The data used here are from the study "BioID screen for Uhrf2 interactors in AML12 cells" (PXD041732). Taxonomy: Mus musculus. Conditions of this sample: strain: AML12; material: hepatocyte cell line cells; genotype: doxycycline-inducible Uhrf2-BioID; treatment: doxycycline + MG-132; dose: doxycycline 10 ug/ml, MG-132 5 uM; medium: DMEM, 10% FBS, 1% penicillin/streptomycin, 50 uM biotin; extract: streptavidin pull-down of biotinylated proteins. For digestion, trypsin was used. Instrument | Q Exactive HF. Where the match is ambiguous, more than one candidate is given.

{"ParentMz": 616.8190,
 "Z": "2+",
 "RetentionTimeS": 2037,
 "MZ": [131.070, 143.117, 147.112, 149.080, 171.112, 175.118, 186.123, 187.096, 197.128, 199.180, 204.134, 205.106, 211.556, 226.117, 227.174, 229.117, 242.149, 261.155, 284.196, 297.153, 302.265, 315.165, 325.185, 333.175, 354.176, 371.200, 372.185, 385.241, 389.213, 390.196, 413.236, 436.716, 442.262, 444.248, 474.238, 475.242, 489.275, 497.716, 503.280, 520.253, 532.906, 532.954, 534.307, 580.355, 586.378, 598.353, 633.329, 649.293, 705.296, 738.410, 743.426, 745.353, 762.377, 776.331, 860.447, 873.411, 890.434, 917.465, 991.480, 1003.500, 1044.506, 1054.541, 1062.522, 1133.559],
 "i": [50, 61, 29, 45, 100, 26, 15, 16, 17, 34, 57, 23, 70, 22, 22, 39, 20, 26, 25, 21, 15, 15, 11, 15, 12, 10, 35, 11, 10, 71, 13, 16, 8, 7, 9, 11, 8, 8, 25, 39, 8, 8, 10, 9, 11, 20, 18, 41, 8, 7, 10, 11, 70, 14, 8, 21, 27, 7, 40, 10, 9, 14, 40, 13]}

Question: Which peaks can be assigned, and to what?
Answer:
  147.11 y1 +K
  261.16 y2 +N
  389.21 y3 +Q
  520.25 y4 +M
  649.29 y5 +E
  762.38 y6 +L
  890.43 y7 +Q
  991.48 y8 +T
  1062.52 y9 +A
  1133.56 y10 +A
  171.11 b2 +VA
  242.15 b3 +A
  371.20 y3-H2O
  372.19 y3-NH3
  745.35 y6-NH3
  873.41 y7-NH3
  436.72 y7-H2O(2+)
  1044.51 y9-H2O
  325.19 b4-H2O
  143.12 a2

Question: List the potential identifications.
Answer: VAATQLEMQNK
Assignment confidence: secure

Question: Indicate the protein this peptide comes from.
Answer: Kinesin-like protein KIF23 (Kif23, E9Q5G3), residues 634 to 644.

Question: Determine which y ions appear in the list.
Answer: y1, y2, y3, y4, y5, y6, y7, y8, y9 and y10.